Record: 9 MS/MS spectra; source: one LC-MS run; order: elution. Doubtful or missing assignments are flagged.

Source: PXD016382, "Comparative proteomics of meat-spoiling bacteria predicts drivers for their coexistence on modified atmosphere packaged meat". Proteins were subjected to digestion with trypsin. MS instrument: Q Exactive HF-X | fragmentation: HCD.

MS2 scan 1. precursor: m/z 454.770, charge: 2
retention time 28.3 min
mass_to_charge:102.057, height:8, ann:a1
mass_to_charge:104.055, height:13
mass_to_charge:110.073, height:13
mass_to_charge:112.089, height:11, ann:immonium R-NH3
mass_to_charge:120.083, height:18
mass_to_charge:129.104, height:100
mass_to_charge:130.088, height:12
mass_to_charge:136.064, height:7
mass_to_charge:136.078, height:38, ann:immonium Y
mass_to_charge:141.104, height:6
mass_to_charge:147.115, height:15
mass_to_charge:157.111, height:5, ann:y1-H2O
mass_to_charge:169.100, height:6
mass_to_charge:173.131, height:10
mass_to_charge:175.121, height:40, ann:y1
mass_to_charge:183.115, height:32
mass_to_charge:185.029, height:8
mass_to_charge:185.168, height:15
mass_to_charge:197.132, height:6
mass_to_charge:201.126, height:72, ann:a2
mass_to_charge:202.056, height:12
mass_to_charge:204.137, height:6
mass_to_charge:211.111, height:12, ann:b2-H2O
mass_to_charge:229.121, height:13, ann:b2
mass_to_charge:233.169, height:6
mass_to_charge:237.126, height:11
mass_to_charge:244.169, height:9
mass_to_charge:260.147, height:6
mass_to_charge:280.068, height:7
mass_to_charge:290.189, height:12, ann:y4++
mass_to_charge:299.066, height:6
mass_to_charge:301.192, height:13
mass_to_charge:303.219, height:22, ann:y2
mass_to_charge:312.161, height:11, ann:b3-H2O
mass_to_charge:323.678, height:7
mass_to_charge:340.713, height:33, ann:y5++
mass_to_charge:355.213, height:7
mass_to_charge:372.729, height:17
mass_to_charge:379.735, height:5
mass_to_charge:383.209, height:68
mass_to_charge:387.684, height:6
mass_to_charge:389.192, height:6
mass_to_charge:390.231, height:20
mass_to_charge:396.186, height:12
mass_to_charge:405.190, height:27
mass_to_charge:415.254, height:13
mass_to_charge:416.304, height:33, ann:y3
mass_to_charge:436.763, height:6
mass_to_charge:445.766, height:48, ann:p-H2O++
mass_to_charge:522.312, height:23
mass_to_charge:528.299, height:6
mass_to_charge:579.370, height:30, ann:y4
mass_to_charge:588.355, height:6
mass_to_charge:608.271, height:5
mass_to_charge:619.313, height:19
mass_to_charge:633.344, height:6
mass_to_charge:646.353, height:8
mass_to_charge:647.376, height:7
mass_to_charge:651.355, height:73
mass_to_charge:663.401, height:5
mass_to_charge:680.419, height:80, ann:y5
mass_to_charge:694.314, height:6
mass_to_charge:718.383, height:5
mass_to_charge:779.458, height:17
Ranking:
#1 EVTYLKR [95%]
Intensity explained: 39%
Species: Brochothrix thermosphacta
Order not fixed by the main ion series: E1-V2

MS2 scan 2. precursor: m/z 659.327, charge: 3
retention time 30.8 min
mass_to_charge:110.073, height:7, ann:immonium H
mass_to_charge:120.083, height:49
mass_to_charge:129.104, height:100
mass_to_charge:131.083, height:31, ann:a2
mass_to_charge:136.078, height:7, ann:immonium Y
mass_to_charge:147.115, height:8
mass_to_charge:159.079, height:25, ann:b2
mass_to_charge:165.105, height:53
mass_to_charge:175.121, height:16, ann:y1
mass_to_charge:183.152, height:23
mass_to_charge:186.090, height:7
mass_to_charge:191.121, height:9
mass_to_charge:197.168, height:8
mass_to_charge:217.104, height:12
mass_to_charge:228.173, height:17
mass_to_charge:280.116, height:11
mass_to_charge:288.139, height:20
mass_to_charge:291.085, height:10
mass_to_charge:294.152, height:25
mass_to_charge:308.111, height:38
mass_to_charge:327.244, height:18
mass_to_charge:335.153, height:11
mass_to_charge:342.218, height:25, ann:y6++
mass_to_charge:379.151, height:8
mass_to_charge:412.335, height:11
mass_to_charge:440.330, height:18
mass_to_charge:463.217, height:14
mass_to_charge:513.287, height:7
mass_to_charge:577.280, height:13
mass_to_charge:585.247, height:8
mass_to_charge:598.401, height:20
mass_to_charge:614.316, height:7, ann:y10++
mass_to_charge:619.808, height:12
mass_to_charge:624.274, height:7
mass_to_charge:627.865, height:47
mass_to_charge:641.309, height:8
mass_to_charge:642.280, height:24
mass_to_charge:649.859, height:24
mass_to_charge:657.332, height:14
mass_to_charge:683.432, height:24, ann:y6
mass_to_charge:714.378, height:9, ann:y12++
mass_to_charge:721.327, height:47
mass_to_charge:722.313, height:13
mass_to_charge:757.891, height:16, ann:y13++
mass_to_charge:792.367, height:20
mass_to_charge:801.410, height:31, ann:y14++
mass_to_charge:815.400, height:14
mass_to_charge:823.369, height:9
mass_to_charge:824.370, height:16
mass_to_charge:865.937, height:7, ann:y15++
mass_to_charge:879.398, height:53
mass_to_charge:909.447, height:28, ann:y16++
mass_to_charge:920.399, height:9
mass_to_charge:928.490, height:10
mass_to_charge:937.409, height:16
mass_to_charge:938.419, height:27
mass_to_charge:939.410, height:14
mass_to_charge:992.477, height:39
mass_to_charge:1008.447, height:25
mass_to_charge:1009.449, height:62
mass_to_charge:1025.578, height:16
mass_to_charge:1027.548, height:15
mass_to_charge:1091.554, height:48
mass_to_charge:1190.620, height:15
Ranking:
#1 SASESSLSYEHDPKSPVR [90%]
Intensity explained: 17%
Order not fixed by the main ion series: S1-A2, L7-S8, Y9-D12, P13-V17
Likely also present: KVVISAPASGDM[+15.9949]K [z=2] - y1 147.115, b2 228.173, y2 294.152, b3 327.244, b4 440.330, b6 598.401, y6 624.274, y7 721.327, y8 792.367, y9 879.398, b11 1025.578, y11 1091.554, y12 1190.620

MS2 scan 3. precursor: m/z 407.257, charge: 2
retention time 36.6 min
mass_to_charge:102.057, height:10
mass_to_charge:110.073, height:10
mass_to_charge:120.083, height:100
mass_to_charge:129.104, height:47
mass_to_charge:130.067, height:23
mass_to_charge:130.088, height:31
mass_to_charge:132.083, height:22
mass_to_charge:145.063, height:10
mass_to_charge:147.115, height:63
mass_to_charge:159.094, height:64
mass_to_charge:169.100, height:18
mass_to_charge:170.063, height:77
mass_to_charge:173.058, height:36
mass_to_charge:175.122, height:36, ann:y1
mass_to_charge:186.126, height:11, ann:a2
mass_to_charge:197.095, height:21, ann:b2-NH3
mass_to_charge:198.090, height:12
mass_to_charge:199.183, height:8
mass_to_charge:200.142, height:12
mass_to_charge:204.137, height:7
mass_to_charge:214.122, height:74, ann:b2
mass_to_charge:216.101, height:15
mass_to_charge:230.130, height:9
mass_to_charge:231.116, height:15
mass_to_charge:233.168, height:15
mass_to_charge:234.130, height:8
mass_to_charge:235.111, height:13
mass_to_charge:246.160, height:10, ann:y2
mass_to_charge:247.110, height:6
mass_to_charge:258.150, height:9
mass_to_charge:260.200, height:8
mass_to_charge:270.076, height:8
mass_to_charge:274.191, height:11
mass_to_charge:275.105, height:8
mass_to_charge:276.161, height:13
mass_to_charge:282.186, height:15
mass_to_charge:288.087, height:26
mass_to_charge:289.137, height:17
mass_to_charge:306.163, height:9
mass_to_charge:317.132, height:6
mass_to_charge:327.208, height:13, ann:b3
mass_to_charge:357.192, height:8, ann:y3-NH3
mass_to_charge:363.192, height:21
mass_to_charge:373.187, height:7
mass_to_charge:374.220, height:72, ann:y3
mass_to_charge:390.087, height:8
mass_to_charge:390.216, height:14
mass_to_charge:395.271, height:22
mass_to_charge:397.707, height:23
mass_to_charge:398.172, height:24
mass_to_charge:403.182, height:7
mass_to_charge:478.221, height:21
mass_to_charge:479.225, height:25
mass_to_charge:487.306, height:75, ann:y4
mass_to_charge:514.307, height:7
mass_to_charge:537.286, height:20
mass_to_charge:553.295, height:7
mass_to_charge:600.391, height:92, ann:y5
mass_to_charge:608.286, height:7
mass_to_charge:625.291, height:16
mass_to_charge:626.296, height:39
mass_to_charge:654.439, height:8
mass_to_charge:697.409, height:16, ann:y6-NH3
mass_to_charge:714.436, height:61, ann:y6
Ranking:
#1 VNLIQAR [99%]
Intensity explained: 32%
Species: Brochothrix thermosphacta
Order not fixed by the main ion series: none

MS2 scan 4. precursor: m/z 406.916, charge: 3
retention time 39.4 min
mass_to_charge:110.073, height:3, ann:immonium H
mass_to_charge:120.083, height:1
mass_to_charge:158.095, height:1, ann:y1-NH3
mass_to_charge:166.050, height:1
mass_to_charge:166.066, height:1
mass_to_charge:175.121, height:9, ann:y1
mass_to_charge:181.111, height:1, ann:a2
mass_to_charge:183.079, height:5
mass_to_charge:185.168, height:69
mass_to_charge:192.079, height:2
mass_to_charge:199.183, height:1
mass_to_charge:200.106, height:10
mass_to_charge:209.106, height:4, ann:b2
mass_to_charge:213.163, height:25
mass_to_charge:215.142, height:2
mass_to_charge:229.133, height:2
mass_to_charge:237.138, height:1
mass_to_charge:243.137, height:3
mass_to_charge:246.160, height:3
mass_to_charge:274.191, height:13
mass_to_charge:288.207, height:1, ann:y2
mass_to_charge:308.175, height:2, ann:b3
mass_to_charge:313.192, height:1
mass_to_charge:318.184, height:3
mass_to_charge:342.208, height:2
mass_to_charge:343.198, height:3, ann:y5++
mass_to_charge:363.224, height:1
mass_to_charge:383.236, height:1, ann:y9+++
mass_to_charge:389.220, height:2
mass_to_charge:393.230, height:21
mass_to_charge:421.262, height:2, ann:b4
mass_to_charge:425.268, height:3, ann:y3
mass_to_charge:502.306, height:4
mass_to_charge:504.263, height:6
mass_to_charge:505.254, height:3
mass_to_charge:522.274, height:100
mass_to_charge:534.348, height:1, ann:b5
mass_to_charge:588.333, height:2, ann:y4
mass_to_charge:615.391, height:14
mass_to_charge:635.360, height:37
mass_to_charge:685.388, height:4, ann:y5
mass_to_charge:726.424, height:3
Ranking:
#1 AHVILPYHIR [90%]
Intensity explained: 11%
Species: Brochothrix thermosphacta
Order not fixed by the main ion series: none

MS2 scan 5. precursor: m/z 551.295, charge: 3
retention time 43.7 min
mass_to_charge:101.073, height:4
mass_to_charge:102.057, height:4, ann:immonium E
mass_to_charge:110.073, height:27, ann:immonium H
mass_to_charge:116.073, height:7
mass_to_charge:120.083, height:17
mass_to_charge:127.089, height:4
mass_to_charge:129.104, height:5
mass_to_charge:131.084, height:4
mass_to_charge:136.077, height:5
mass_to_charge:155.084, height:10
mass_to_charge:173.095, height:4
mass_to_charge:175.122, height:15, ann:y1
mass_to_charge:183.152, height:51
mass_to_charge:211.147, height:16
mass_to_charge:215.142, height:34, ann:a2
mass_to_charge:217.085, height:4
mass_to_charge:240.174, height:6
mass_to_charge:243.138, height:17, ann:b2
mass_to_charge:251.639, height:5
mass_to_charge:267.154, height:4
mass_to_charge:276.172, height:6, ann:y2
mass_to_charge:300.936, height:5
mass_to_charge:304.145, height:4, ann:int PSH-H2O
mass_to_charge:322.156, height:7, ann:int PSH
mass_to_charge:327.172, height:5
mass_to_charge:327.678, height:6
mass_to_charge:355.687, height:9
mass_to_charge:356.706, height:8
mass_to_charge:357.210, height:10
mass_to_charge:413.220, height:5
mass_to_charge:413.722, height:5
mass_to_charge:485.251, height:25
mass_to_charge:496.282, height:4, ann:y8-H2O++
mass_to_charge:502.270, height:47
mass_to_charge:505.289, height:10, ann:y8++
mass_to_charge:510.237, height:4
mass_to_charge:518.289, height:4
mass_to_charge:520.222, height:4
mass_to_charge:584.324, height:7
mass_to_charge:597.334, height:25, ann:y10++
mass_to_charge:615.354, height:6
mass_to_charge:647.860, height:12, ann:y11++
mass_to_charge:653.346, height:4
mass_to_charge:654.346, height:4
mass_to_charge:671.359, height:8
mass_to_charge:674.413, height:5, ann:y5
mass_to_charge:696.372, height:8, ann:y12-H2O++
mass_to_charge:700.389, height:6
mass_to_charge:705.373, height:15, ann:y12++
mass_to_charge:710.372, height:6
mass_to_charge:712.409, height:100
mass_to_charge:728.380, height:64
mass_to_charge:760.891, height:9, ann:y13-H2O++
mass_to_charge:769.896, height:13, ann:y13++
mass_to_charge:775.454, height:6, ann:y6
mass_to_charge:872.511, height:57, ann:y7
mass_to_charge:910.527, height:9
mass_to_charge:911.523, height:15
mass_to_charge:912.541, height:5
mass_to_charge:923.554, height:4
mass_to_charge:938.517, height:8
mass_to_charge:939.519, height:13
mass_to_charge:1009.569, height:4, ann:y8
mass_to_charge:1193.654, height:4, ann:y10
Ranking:
#1 IEDTPSHPTWLVTR [99%]
Intensity explained: 35%
Species: Brochothrix thermosphacta
Order not fixed by the main ion series: P5-S6, W10-V12
Likely also present: RAGAEVSGPIPLPTER [z=3] - b5 485.251, y4 502.270, b6 584.324, y5 615.354, b7 671.359, y6 712.409, b8 728.380, b10 938.517

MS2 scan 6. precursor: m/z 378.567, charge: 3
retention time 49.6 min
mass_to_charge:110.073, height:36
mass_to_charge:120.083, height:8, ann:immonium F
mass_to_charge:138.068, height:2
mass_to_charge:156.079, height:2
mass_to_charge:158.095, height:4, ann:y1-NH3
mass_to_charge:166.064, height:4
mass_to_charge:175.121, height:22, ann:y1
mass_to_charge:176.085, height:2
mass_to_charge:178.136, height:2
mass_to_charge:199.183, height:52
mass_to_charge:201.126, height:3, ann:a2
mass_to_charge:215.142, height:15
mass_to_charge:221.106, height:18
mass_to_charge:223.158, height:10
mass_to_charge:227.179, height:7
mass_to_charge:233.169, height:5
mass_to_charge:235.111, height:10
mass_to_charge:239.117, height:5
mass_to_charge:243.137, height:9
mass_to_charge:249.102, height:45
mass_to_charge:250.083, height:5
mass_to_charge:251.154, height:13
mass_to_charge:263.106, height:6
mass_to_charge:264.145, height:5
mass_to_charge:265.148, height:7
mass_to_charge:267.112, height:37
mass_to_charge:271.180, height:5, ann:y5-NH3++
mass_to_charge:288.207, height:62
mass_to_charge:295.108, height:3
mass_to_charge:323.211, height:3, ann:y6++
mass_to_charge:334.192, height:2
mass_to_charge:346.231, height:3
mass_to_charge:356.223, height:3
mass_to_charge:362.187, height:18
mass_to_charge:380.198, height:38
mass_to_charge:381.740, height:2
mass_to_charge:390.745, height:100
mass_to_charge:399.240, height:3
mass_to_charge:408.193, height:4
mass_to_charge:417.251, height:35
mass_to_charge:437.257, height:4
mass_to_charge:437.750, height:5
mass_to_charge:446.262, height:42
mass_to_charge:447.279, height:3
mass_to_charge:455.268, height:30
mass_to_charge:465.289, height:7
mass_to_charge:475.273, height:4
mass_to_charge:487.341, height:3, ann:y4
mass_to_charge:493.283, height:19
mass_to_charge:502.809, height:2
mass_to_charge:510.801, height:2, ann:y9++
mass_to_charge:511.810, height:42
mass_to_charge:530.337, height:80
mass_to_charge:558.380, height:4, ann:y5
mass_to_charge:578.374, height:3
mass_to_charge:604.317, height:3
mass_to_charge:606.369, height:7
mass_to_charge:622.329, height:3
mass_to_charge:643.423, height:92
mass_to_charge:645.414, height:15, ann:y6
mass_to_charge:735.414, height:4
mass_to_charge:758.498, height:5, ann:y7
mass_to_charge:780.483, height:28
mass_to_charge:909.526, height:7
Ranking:
#1 IDFLSAAIKR [80%]
#2 IDFLSAAKIR [5%]
Two adjacent residues could be the other way round.
Likely also present: LIEHLLEIR [z=3] - b2 227.179, y2 288.207, b3 356.223, y3 417.251, b4 493.283, y4 530.337, b5 606.369, y5 643.423, y6 780.483, y7 909.526

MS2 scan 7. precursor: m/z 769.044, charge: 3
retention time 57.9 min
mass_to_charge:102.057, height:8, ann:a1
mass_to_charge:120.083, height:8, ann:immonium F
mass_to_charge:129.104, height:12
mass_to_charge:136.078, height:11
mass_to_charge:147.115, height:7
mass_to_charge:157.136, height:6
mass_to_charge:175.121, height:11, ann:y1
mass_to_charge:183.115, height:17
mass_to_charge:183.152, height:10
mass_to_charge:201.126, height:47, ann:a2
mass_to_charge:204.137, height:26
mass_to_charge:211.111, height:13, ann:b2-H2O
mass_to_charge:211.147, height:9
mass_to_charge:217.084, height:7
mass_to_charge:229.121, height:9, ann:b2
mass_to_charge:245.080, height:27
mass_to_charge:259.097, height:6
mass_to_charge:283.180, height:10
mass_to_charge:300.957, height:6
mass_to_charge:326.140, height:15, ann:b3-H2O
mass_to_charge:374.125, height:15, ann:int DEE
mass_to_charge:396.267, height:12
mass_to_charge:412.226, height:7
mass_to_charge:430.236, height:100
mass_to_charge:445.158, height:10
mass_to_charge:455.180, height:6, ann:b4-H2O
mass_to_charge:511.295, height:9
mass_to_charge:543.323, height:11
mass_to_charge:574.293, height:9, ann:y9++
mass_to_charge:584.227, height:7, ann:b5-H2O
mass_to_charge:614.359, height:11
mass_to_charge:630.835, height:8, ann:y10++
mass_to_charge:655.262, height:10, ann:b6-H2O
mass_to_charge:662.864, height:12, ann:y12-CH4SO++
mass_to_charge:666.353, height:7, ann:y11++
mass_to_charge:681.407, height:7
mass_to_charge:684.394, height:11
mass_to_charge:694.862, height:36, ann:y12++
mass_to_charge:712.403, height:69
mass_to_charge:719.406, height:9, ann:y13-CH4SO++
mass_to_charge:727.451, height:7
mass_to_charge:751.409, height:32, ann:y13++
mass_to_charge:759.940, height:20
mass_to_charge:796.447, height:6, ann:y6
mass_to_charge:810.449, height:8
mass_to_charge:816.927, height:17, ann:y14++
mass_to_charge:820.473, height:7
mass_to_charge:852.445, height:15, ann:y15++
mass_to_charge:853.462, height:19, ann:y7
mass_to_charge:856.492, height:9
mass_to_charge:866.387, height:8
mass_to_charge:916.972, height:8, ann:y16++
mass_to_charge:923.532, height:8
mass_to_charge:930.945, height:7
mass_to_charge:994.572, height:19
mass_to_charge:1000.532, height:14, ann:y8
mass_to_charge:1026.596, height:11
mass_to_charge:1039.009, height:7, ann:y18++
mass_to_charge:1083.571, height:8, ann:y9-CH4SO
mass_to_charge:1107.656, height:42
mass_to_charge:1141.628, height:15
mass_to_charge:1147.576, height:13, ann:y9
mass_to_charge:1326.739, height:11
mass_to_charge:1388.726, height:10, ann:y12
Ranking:
#1 EVDEEAMLGAIM[+15.9949]FGHEEIIR [99%]
Intensity explained: 40%
Species: Brochothrix thermosphacta
Order not fixed by the main ion series: E1-V2, D3-E4, H15-I19

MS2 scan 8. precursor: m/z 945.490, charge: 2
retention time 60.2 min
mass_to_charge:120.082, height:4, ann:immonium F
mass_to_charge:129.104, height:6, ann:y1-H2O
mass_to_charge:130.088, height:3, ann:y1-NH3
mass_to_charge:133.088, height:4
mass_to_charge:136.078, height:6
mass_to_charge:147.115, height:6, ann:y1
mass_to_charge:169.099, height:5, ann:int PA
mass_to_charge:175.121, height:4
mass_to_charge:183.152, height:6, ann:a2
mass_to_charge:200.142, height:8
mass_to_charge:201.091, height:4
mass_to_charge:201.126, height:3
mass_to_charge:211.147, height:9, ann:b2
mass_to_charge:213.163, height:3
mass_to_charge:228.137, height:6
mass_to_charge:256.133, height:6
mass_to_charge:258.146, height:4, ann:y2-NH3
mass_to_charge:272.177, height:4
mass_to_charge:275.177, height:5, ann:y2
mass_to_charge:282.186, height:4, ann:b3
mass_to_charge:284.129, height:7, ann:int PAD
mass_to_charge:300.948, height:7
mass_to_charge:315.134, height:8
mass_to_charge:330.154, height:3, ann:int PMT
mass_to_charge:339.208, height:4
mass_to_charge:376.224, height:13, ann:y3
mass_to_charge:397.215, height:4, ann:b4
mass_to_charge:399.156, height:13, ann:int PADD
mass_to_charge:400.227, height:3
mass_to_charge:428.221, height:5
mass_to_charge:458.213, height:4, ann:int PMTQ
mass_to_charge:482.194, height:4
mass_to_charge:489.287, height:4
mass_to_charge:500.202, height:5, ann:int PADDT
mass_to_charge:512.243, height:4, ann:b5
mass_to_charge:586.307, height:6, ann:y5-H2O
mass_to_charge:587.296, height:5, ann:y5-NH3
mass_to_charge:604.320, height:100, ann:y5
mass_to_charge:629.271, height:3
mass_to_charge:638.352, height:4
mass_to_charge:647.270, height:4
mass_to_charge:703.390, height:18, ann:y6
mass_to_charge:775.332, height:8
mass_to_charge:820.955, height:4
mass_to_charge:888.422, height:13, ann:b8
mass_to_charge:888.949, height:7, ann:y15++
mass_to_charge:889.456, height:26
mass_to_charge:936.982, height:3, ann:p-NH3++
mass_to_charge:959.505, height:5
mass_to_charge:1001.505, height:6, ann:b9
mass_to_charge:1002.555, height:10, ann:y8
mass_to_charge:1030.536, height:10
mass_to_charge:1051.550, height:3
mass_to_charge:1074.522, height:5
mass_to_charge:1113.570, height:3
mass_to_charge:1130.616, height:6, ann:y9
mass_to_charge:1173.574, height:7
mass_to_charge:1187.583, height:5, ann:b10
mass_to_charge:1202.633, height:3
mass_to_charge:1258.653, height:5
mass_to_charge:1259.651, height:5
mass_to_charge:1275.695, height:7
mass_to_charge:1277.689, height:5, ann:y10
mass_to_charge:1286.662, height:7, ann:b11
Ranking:
#1 IPADDTFQLWVPMTQK [99%]
Intensity explained: 62%
Order not fixed by the main ion series: P12-M13

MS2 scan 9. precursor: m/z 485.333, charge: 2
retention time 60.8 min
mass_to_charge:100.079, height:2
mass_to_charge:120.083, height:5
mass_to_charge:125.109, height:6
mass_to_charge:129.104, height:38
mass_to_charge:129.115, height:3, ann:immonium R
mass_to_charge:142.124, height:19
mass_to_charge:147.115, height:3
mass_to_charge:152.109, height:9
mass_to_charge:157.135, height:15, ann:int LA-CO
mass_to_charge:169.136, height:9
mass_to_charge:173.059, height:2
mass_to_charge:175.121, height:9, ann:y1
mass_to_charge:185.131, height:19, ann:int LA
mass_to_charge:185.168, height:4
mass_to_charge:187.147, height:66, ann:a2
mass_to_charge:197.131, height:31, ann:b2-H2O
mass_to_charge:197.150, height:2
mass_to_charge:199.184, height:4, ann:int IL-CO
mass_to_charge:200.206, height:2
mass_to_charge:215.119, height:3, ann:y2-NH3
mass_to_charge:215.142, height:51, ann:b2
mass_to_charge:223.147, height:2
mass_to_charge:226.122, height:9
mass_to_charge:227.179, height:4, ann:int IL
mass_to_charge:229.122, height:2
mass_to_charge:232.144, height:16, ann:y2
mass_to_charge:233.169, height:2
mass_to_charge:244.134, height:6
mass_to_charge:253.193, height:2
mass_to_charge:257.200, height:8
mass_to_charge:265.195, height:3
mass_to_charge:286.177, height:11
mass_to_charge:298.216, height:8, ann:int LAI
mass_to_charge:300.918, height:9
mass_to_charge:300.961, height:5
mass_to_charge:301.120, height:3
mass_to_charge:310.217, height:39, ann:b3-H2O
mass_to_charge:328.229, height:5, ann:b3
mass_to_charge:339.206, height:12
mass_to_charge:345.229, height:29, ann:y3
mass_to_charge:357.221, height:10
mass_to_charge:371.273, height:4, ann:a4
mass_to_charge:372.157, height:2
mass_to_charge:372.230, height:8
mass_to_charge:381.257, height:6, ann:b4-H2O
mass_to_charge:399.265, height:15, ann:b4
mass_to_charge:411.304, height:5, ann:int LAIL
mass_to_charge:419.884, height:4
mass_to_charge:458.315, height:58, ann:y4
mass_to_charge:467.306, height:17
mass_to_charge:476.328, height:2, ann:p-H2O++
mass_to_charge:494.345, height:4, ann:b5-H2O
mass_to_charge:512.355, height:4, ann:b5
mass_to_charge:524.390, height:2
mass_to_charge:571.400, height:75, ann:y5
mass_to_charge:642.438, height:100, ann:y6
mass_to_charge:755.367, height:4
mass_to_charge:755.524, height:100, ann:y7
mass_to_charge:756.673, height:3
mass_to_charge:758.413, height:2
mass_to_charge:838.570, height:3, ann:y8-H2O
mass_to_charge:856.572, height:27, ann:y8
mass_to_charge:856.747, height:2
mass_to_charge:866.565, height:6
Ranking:
#1 LTLAILLGR [99%]
Intensity explained: 75%
Species: Brochothrix thermosphacta
Order not fixed by the main ion series: none